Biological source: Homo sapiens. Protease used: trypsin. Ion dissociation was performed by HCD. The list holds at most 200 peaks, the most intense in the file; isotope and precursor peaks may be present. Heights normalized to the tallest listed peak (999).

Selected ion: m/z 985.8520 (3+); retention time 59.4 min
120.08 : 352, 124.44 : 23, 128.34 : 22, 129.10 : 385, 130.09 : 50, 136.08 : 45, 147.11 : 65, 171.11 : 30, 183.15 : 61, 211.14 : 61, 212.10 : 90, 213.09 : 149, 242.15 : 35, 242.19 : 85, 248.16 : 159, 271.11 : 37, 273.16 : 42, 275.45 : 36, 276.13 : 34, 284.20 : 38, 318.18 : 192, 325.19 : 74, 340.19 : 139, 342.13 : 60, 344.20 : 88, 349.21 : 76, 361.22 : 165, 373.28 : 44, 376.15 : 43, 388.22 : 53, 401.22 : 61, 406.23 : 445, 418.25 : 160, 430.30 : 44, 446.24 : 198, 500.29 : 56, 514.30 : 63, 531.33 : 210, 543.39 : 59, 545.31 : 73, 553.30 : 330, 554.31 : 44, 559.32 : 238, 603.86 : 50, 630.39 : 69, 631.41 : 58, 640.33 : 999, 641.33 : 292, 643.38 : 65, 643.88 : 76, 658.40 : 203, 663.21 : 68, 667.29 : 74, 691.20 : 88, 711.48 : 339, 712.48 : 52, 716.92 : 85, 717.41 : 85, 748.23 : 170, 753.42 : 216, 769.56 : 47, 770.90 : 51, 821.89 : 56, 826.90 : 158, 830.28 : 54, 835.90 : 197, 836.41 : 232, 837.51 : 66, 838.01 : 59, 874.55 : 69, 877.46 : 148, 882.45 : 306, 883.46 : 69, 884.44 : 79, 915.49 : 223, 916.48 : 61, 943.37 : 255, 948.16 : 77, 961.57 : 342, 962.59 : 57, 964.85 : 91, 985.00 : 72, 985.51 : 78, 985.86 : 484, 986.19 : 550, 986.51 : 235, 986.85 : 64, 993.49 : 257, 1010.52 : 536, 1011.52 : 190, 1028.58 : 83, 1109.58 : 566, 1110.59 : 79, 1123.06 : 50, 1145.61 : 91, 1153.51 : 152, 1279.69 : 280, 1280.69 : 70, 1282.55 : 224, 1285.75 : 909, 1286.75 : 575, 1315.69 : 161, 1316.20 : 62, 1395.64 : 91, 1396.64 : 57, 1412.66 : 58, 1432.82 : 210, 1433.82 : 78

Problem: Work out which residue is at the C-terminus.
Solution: K, lysine.

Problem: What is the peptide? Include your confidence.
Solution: IPDPEDM[Oxidation]EPLELKFPNISYPALGLLK (prob. 99%)

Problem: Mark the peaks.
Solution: 120.08: imm F | 129.10: y1-18 | 130.09: y1-17 | 136.08: imm Y | 147.11: y1 | 183.15: a2 | 211.14: b2 | 242.15: internal-ALG | 242.19: y2-18 | 284.20: internal-LGL | 325.19: internal-PNI | 340.19: internal-EPL | 342.13: internal-DPE | 373.28: y3 | 430.30: y4 | 543.39: y5 | 643.38: y12^2+ | 643.88: y12^2+ 13C | 667.29: b6 | 711.48: y7 | 712.48: y7 13C | 716.92: y13^2+ | 826.90: b14-18^2+ | 835.90: b14^2+ | 836.41: b14^2+ 13C | 837.51: y15^2+ | 838.01: y15^2+ 13C | 874.55: y8 | 884.44: b15^2+ | 943.37: b8 | 948.16: y25^3+ | 961.57: y9 | 985.86: parent^3+ | 986.19: parent^3+ 13C | 1153.51: b10 | 1282.55: b11 | 1285.75: y12 | 1286.75: y12 13C | 1315.69: y23^2+ | 1316.20: y23^2+ 13C | 1395.64: b12 | 1396.64: b12 13C | 1432.82: y13 | 1433.82: y13 13C